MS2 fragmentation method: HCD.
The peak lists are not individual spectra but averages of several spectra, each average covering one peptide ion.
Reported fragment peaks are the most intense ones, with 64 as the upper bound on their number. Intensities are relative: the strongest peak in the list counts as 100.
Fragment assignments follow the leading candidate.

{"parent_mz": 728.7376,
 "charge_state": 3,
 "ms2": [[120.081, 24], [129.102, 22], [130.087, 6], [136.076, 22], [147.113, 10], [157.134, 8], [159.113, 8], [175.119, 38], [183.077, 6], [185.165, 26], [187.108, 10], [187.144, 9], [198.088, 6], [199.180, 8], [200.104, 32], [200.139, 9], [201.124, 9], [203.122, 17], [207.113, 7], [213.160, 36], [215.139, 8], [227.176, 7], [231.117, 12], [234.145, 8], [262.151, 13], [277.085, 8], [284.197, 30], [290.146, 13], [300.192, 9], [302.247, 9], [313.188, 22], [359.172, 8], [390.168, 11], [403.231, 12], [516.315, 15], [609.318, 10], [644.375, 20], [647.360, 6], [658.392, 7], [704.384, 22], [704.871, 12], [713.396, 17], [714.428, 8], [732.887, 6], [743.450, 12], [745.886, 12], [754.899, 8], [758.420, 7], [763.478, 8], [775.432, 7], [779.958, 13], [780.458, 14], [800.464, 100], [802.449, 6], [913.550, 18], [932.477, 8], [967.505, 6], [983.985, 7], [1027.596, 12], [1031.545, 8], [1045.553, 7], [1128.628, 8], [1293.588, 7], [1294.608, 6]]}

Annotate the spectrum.
175.119	y1
185.165	a2
200.104	internal AAG
213.160	b2
284.197	b3
290.146	y2
313.188	internal ALQ
403.231	y3
516.315	y4
644.375	y5
743.450	y6
800.464	y7
1027.596	y9
1128.628	y10

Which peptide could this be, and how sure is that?
VLALQSSAAGSATN(me)VGVQILDR
Est. probability: 0.99
Other candidates: -

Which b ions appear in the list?
b2 and b3.

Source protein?
Type-1 fimbrial protein, A chain (fimA, P04128), residues 108 to 129.